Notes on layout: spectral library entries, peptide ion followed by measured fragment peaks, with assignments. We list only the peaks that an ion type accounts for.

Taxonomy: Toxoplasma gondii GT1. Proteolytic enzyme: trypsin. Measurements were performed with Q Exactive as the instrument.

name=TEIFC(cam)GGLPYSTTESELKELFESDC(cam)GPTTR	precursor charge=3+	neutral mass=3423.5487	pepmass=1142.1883
mass/charge	Relative	ion
275.080	10	int. C(cam)GG
308.106	7	int. FC(cam)
344.181	30	b3
388.164	6	int. C(cam)GGL
421.191	4	int. IFC(cam)
422.148	3	int. FC(cam)GG
463.255	4	a4
491.251	6	b4
531.289	6	y5
679.292	5	int. PYSTTE
691.317	33	y6
747.309	8	b7-18
765.321	8	b7
806.346	6	y7
850.408	6	a8
860.395	7	b8-18
878.404	7	b8
893.375	16	y8
1022.417	16	y9
1144.024	9	y20^2
1225.551	5	b11
1265.079	9	y22-18^2
1265.578	18	y22-17^2
1274.072	100	y22^2
1282.567	18	y11
1330.616	7	y23^2
1359.125	9	y24^2
1379.126	4	y25-17^2
1387.636	30	y25^2
1411.615	26	y12
1459.137	7	y26-17^2
1467.652	24	y26^2
1539.708	16	y13
1652.786	11	y14
1781.835	4	y15
1868.870	11	y16
1997.900	4	y17
2098.967	5	y18
2547.151	3	y22
Assignment confidence: 99%

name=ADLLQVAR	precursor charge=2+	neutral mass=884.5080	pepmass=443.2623
mass/charge	Relative	ion
72.081	5	imm(V)
84.045	3	imm(Q-17)
86.097	100	imm(L/I)
101.071	3	imm(Q)
158.093	2	y1-17
159.077	8	a2
175.119	15	y1
187.071	12	b2
199.180	12	int. LL-28
214.156	2	int. LQ-28
227.176	4	int. LL
242.150	4	int. LQ
246.156	7	y2
272.162	3	a3
282.146	1	b3-18
293.687	3	y5^2
300.155	19	b3
345.225	18	y3
413.243	1	b4
455.272	6	y4-18
456.256	8	y4-17
473.283	61	y4
569.342	2	y5-17
586.368	44	y5
699.453	12	y6
814.478	2	y7
Assignment confidence: 99%

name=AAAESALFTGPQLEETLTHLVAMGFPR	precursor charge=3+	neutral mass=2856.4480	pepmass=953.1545
mass/charge	Relative	ion
201.086	28	int. AE
214.118	28	b3
226.118	20	int. PQ
270.108	18	int. AES-18
272.124	12	int. AAE
272.170	22	y2
283.139	45	int. GPQ
288.118	20	int. AES
315.166	10	a4
343.159	18	b4
359.157	16	int. AAES
384.187	13	int. TGPQ
396.221	17	int. GPQL
412.182	19	b5-18
430.195	17	b5
476.261	30	y4
483.217	28	b6-18
501.230	42	b6
596.297	14	b7-18
607.301	24	y5
614.314	27	b7
678.337	72	y6
777.406	58	y7
857.443	12	y15^2
890.487	38	y8
970.004	70	y17^2
989.498	14	y18-18^2
990.016	12	y18-17^2
998.518	100	y18^2
1027.550	62	y9
1040.038	13	y19-18^2
1049.040	89	y19^2
1113.559	12	y20-18^2
1122.581	76	y20^2
1128.596	67	y10
1170.612	12	y21-17^2
1179.122	35	y21^2
1214.627	11	y22^2
1241.676	34	y11
1258.143	17	y23^2
1342.723	42	y12
1471.769	50	y13
1600.806	64	y14
1713.896	24	y15
1938.990	10	y17
Assignment confidence: 99%

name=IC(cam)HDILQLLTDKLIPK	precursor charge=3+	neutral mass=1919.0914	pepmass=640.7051
mass/charge	Relative	ion
147.113	16	y1
199.180	22	int. IL-28
226.154	22	y2-18
227.176	20	int. IL
242.149	12	int. LQ
244.165	100	y2
253.093	15	int. HD
274.121	10	b2
345.175	11	int. TDK
357.251	6	y3
366.176	8	int. HDI
411.178	9	b3
413.121	9	int. C(cam)HD
440.719	11	b7^2
458.260	20	int. LTDK
479.257	6	int. HDIL
497.260	6	b8^2
526.206	34	b4
598.426	7	y5
713.448	10	y6
725.887	11	b12^2
752.373	32	b6
773.924	8	b13-17^2
782.428	8	b13^2
782.932	11	b13^2+i
814.501	28	y7
880.429	48	b7
927.585	19	y8
993.516	25	b8
1040.664	11	y9
1106.595	9	b9
Assignment confidence: 99%

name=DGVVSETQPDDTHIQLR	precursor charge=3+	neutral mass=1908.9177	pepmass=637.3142
mass/charge	Relative	ion
145.060	4	a2
159.113	6	int. VS-28
169.097	4	int. VS-18
173.056	8	b2
175.119	12	y1
185.092	4	int. PD-28
187.107	11	int. VS
189.087	6	int. SE-28
212.103	5	int. TQ-18
213.086	5	int. PD
217.082	16	int. SE
226.118	4	int. QP
230.113	14	int. TQ
244.130	16	a3
272.124	44	b3
288.203	4	y2
300.118	9	int. SET-18
318.129	5	int. SET
341.144	4	int. QPD
371.192	4	b4
416.264	12	y3
529.343	10	y4
547.785	32	y9^2
602.805	7	y10-18^2
603.305	22	y10-17^2
662.326	4	y11^2
666.403	8	y5
717.854	5	y12-18^2
761.870	4	y13-17^2
767.457	16	y6
770.372	5	y13^2
819.922	4	y14^2
882.483	10	y7
997.500	6	y8
1077.544	4	y9-17
1094.557	100	y9
1323.652	4	y11
Assignment confidence: 99%